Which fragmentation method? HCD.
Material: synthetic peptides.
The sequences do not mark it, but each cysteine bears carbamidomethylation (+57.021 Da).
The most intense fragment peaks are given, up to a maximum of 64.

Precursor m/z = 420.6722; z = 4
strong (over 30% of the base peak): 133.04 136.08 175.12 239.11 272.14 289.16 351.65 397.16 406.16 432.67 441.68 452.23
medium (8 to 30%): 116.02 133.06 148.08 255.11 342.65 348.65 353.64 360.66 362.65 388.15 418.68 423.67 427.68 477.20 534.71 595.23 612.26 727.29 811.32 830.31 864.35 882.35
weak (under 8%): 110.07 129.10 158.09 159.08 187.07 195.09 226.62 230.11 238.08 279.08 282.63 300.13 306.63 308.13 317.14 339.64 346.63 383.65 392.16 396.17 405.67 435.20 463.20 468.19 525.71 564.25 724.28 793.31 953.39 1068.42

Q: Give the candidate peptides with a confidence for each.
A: THTHSCSAADCYNR
Match confidence: firm
Runners-up: none in contention

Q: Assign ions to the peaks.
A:
  110.07 immonium H
  133.04 immonium C(cam)
  136.08 immonium Y
  158.09 y1-NH3
  159.08 SA internal
  175.12 y1
  187.07 AD internal
  226.62 y3^2+
  230.11 SAA internal
  239.11 b2
  272.14 y2-NH3
  282.63 b5^2+
  289.16 y2
  306.63 y4^2+
  353.64 b6-H2O^2+
  362.65 b6^2+
  397.16 b7-H2O^2+
  406.16 b7^2+
  432.67 b8-H2O^2+
  435.20 y3-NH3
  441.68 b8^2+
  452.23 y3
  463.20 HTHS internal
  468.19 b9-H2O^2+
  477.20 b9^2+
  525.71 b10-H2O^2+
  534.71 b10^2+
  564.25 b5
  595.23 y4-NH3
  612.26 y4
  724.28 b6
  727.29 y5
  793.31 b7-H2O
  811.32 b7
  864.35 b8-H2O
  882.35 b8
  953.39 b9
  1068.42 b10